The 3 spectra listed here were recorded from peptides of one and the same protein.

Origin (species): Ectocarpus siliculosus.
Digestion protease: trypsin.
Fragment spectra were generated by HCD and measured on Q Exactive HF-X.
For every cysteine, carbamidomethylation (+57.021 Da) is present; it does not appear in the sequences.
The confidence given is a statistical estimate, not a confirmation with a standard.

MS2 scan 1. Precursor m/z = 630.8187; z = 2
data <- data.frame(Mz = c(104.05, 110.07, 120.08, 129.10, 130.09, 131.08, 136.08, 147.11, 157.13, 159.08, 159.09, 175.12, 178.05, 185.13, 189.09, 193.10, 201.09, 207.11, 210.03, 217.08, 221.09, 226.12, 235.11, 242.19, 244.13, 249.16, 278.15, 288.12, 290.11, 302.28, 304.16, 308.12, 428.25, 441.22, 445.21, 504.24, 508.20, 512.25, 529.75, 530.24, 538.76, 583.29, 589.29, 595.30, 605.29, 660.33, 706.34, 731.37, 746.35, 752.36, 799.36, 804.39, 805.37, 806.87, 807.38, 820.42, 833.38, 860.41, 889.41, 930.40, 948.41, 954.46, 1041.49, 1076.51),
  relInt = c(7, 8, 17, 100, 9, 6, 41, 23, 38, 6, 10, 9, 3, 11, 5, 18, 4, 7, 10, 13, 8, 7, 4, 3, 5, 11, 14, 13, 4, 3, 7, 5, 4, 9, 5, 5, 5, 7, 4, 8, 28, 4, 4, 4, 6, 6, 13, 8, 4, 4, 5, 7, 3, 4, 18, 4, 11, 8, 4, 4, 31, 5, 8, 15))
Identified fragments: imm. M at 104.05 | y1-18 at 129.10 | y1-17 at 130.09 | imm. Y at 136.08 | y1 at 147.11 | a2 at 157.13 | b2 at 185.13 | int YA-28 at 207.11 | int YA at 235.11 | int LK at 242.19 | int KD at 244.13 | y2 at 278.15 | b4 at 428.25 | y3 at 441.22 | y4 at 512.25 | y9-18^2 at 529.75 | y9-17^2 at 530.24 | y9^2 at 538.76 | y5 at 583.29 | y10^2 at 595.30 | b6-18 at 660.33 | b7-18 at 731.37 | y6 at 746.35 | b8 at 820.42 | y7 at 833.38 | y8-18 at 930.40 | y8 at 948.41 | y9 at 1076.51
Plausible peptides:
- ALKDSYAAYMK | 99%

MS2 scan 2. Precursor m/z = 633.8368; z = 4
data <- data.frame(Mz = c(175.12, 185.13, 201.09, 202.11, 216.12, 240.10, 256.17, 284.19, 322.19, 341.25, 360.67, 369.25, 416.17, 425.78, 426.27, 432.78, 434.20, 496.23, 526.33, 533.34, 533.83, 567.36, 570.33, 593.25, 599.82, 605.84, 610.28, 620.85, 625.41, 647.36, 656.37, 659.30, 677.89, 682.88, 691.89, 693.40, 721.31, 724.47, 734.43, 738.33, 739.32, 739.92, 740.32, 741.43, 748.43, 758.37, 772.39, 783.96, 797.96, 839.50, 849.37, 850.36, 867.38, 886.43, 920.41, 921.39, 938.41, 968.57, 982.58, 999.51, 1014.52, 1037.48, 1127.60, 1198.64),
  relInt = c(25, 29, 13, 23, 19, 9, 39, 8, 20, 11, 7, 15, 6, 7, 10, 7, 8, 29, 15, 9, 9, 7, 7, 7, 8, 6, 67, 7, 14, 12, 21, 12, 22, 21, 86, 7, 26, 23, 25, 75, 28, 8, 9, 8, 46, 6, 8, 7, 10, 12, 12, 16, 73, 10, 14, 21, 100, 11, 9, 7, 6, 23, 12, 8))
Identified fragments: b2 at 185.13 | int AE at 201.09 | b3 at 256.17 | a4 at 341.25 | b4 at 369.25 | int DKGD at 416.17 | y3 at 496.23 | y4-17 at 593.25 | y4 at 610.28 | b13^2 at 620.85 | b7 at 625.41 | b14-18^2 at 647.36 | b14^2 at 656.37 | b15-18^2 at 682.88 | b15^2 at 691.89 | y5-17 at 721.31 | b8 at 724.47 | y5 at 738.33 | b16-17^2 at 739.92 | b16^2 at 748.43 | b17^2 at 797.96 | b9 at 839.50 | y6-18 at 849.37 | y6-17 at 850.36 | y6 at 867.38 | y7-17 at 921.39 | y7 at 938.41 | y8 at 1037.48
Plausible peptides:
- IAALKGAVDKGDTAAIVAEQNCFR[+14.0157] | 99%

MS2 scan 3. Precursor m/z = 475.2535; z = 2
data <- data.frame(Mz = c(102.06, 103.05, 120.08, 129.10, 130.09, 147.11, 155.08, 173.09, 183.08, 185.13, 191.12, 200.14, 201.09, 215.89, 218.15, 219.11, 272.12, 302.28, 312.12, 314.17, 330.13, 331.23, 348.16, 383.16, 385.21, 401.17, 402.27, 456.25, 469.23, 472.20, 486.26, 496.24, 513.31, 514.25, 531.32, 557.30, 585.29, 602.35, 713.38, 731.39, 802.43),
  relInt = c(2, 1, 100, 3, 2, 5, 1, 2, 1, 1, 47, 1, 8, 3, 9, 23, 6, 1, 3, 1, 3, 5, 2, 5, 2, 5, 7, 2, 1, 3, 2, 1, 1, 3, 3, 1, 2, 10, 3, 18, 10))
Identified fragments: imm. E at 102.06 | imm. F at 120.08 | y1-18 at 129.10 | y1-17 at 130.09 | y1 at 147.11 | int AE-28 at 173.09 | int AE-18 at 183.08 | int AL at 185.13 | a2 at 191.12 | y2-18 at 200.14 | int AE at 201.09 | y2 at 218.15 | b2 at 219.11 | int AEA at 272.12 | int EAE-18 at 312.12 | int EAL at 314.17 | int EAE at 330.13 | y3 at 331.23 | b3 at 348.16 | int AEAE at 401.17 | y4 at 402.27 | y5-18 at 513.31 | y5 at 531.32 | y6 at 602.35 | y7-18 at 713.38 | y7 at 731.39 | y8 at 802.43
Plausible peptides:
- FAEAEALAK | 99%

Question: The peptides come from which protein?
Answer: Imm downregulated 23 (Esi_0085_0010, D7G7Q2).

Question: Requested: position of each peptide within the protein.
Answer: IAALKGAVDKGDTAAIVAEQNCFR (89-112), FAEAEALAK (126-134), ALKDSYAAYMK (147-157).

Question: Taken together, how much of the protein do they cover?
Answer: Covered: 44 of 192 residues = 23%.